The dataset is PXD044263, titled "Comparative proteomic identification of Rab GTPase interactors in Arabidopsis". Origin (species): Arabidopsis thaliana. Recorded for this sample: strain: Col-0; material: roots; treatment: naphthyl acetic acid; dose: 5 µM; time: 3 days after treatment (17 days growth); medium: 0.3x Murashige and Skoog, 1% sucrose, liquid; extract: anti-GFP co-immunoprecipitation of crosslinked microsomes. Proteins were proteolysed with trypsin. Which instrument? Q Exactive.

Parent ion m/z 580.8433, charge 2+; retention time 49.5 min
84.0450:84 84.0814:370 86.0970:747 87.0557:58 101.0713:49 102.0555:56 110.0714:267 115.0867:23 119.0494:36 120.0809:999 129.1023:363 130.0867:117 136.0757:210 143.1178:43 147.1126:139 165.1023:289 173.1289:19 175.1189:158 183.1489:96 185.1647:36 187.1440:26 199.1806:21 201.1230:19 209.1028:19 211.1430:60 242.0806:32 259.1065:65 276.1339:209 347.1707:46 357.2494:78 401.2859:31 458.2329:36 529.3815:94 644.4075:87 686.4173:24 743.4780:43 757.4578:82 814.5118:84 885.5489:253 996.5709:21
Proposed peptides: {"FQAAVDILRK": "very high"}
Calculated monoisotopic mass: 1159.6713 Da | Intensity explained: 68% | Cleavages seen: 6 of 9 | Order not shown by the fragments: F1-Q2, I7-R9
Assignments:
* 84.0450 = imm(Q-17)
* 84.0814 = imm(K-17)
* 86.0970 = imm(L/I)
* 101.0713 = imm(Q)
* 120.0809 = imm(F)
* 129.1023 = y1-18
* 130.0867 = y1-17
* 147.1126 = y1
* 259.1065 = b2-17
* 276.1339 = b2
* 347.1707 = b3
* 529.3815 = y4
* 644.4075 = y5
* 743.4780 = y6
* 814.5118 = y7
* 885.5489 = y8